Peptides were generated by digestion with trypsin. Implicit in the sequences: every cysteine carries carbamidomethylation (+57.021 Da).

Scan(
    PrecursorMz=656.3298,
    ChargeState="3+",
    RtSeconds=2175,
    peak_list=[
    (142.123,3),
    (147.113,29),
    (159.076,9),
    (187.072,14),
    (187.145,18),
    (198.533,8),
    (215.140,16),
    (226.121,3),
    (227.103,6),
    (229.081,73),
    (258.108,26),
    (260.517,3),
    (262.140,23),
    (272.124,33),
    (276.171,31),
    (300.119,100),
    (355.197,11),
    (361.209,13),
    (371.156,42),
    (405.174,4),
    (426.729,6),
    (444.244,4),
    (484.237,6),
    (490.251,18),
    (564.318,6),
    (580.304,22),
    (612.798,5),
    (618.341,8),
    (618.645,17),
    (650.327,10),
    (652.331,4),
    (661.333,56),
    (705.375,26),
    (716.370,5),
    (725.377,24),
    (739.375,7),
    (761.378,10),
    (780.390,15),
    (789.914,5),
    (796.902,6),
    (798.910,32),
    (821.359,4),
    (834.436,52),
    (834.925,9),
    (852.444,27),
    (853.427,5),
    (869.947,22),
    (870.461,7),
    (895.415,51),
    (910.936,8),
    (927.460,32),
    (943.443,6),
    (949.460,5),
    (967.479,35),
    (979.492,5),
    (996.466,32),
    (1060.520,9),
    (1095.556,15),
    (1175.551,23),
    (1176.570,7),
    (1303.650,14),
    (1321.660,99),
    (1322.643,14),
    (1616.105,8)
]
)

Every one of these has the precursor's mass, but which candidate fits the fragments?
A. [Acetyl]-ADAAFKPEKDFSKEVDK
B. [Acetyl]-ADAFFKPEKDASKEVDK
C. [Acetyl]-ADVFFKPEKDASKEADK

A ([Acetyl]-ADAAFKPEKDFSKEVDK). In terms of matched b and y ions, the counts are 25 for A, 14 for B and 7 for C.

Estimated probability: 99%
Matched peaks: 147.11 y1, 262.14 y2, 361.21 y3, 490.25 y4, 618.34 y5, 705.38 y6, 852.44 y7, 426.73 y7++, 967.48 y8, 484.24 y8++, 1095.56 y9, 612.80 y10++, 1321.66 y11, 661.33 y11++, 725.38 y12++, 798.91 y13++, 834.44 y14++, 869.95 y15++, 580.30 y15+++, 927.46 y16++, 618.65 y16+++, 229.08 b2, 300.12 b3, 371.16 b4, 739.38 b13++, 853.43 b15++, 910.94 b16++, 949.46 y8-H2O, 1303.65 y11-H2O, 652.33 y11-H2O++, 716.37 y12-H2O++, 789.91 y13-H2O++, 272.12 a3, 650.33 parent-H2O+++, 159.08 DA-CO internal, 187.07 DA internal, 227.10 PE internal, 258.11 DAA internal, 276.17 FK internal, 355.20 KPE internal, 405.17 DAAF internal, 444.24 SKEV internal